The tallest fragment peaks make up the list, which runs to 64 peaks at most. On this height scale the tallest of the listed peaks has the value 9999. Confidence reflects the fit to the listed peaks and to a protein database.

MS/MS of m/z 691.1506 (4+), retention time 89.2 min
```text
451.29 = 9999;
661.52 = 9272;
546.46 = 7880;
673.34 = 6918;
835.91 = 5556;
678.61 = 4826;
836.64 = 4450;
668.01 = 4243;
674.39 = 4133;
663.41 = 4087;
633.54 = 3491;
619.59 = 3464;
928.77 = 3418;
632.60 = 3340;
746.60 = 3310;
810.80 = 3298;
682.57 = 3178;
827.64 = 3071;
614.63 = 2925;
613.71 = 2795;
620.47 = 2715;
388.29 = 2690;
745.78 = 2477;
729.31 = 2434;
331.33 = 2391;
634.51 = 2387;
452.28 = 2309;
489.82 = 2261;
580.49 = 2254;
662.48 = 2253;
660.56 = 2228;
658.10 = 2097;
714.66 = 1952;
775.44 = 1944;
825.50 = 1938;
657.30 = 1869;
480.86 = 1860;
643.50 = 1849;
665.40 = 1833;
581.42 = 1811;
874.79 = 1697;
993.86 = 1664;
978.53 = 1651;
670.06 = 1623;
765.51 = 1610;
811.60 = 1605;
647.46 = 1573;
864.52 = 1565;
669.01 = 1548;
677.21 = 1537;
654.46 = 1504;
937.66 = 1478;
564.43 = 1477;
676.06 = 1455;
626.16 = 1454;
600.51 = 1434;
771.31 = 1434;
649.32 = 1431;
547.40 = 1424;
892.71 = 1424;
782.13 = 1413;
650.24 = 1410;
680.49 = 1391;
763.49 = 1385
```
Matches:
1. (tmtpro)-FPTLTNINENNPTLLNPIK(tmtpro): 0.99
Modified residues: a TMTpro tag on the N-terminus and a TMTpro tag on K19; Formula: C113[13C]14H207N27[15N]4O36; Calculated mass: 2760.5671 Da; Mass error: +2.2 ppm; Share of listed intensity explained: 34%; Backbone bonds with an ion: 11 of 18; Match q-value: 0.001; Protein: NADH-ubiquinone oxidoreductase chain 5 (MT-ND5, P03915); Residues: 437-455; Observed mass: 2760.573 Da
Explained peaks:
mz,ion
451.29,y_1
661.52,y_3
546.46,y_2-H2O or b_7²⁺
835.91,y_12²⁺
668.01,b_9²⁺
928.77,b_14-H2O²⁺
662.48,y_3 iso1
714.66,y_10²⁺
775.44,y_4
978.53,b_6
864.52,b_5
937.66,b_14²⁺
564.43,y_2
600.51,y_8²⁺
892.71,y_13²⁺
782.13,b_11²⁺
763.49,b_4

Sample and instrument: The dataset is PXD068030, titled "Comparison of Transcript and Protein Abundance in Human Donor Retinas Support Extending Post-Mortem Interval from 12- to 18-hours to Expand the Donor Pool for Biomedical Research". The sample derives from Homo sapiens. Sample conditions: material: retina (macular punch inferior to fovea); mixed in multiplex: post-mortem interval 12 h and 18 h, 7 donors; fraction: high pH fraction 34% acetonitrile. The protease used was trypsin. Acquisition details: instrument Orbitrap Eclipse, fragmentation CID. The fragment scans are low resolution (about ±0.5 m/z).